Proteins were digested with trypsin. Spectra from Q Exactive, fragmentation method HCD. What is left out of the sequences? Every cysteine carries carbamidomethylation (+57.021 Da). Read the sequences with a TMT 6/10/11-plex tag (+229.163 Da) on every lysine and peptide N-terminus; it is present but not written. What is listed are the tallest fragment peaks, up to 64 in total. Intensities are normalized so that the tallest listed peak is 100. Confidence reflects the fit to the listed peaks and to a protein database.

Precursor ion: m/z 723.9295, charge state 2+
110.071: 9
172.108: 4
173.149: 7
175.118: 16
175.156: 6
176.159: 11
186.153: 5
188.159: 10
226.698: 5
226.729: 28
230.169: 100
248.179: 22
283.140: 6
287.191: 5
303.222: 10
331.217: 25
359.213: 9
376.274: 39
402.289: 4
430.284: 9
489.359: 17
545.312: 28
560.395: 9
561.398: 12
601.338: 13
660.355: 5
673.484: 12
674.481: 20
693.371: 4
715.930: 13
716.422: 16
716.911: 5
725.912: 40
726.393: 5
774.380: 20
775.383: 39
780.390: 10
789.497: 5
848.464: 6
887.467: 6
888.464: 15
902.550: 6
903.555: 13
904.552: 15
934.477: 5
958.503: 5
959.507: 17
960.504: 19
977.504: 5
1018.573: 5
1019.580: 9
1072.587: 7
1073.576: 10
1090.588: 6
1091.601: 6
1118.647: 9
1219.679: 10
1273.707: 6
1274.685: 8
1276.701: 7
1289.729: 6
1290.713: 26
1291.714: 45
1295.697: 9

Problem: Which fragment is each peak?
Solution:
y1 +K 376.274
y2 +L 489.359
y3 +A 560.395
y4 +L 673.484
y6 +ND 902.550
b1 +T 331.217
b2 +V 430.284
b3 +D 545.312
b5 +ND 774.380
b6 +L 887.467
b7 +A 958.503
a1 303.222
a2 402.289
intact tag 230.169

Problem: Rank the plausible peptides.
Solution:
- TVDNDLALK 99%

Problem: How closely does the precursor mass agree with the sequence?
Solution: We calculate m/z 723.9320, so the error is -3.5 ppm.

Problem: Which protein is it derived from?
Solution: Clathrin heavy chain 1 (CHC1, Q0WNJ6), residues 482 to 490 (other genes whose proteins hold it: 3).

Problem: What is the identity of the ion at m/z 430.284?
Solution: Peak m/z 430.284 -> b2: the first 2 residues (TV), charge 1+.